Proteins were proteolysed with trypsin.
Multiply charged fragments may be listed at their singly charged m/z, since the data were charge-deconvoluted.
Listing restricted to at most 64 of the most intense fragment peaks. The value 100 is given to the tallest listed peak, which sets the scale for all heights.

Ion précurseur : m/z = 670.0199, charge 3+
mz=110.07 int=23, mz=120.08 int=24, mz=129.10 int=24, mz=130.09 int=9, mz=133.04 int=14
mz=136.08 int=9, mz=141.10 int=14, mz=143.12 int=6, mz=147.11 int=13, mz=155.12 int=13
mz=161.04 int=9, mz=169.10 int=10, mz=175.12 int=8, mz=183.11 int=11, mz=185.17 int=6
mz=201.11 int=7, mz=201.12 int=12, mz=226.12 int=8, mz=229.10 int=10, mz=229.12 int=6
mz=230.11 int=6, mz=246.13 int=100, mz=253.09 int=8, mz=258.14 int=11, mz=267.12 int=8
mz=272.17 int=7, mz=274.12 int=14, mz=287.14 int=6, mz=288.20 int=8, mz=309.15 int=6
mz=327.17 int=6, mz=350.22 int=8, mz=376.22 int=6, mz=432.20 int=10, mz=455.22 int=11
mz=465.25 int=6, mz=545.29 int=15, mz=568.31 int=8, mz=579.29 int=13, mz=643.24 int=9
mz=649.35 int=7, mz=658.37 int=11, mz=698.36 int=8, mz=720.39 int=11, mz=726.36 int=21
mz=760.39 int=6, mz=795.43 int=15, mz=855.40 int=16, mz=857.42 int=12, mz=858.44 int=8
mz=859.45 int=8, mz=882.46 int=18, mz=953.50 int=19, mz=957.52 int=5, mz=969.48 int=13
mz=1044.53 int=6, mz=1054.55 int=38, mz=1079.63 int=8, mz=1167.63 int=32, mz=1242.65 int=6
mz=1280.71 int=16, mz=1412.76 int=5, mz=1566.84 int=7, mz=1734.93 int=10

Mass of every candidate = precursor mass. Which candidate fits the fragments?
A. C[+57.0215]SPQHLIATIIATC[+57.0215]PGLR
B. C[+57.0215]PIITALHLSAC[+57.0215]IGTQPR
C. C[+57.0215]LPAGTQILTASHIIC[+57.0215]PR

Option C, C[+57.0215]LPAGTQILTASHIIC[+57.0215]PR. Count of matched b and y ions: 2 for A, 2 for B and 14 for C.

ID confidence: 0.99
Fragment matches:
- 175.12: y1
- 272.17: y2
- 432.20: y3
- 545.29: y4
- 658.37: y5
- 795.43: y6
- 882.46: y7
- 953.50: y8
- 1054.55: y9
- 1167.63: y10
- 1280.71: y11
- 1566.84: y14
- 1734.93: y16
- 274.12: b2
- 859.45: y16-NH3²⁺
- 133.04: a1
- 246.13: a2
- 141.10: internal PA-CO
- 169.10: internal PA
- 226.12: internal PAG
- 230.11: internal TQ
- 287.14: internal GTQ
- 327.17: internal PAGT
- 455.22: internal PAGTQ
- 568.31: internal PAGTQI
- 110.07: immonium H